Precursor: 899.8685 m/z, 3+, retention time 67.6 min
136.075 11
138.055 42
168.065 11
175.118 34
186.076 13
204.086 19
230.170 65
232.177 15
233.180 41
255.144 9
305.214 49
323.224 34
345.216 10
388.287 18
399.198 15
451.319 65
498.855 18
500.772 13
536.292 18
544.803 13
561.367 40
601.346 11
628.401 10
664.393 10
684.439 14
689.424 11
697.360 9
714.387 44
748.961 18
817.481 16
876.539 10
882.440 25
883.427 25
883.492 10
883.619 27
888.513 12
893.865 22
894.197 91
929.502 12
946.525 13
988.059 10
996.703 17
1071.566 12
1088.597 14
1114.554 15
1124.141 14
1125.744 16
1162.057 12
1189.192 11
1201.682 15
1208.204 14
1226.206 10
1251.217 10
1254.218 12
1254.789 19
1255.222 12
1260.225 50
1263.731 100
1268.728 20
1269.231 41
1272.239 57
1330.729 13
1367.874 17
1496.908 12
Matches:
  QK[+304.2071]QQEAALELEELK[+304.2071]K[+304.2071]: 99%
Modified residues: a TMTpro tag on K2, a TMTpro tag on K14 and a TMTpro tag on K15
Calculated mass: 2696.5894 Da
Cleavages seen: 12 of 14
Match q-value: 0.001
From protein: Caldesmon (CALD1, Q05682)
Taxon: Homo sapiens
Observed mass: 2696.584 Da
Residues the ladder does not order: Q1-K2
Labelled peaks: 305.214: intact tag; 345.216: b3++; 451.319: y1; 498.855: y3++; 500.772: b6-NH3++; 536.292: b7-NH3++; 544.803: b7++; 561.367: b2; 601.346: b8++; 684.439: y6++; 689.424: b3; 748.961: y7++; 817.481: b4; 876.539: y10++; 883.619: y2; 893.865: parent-H2O+++; 894.197: parent-NH3+++; 929.502: b5-NH3; 946.525: b5; 996.703: y3; 1071.566: b7-NH3; 1088.597: b7; 1124.141: b14++; 1125.744: y4; 1201.682: b8; 1254.789: y5; 1330.729: b9; 1367.874: y6; 1496.908: y7

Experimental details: Sample species: Homo sapiens. The proteins had been digested by trypsin. How were the spectra acquired? On Orbitrap Exploris 480, using HCD.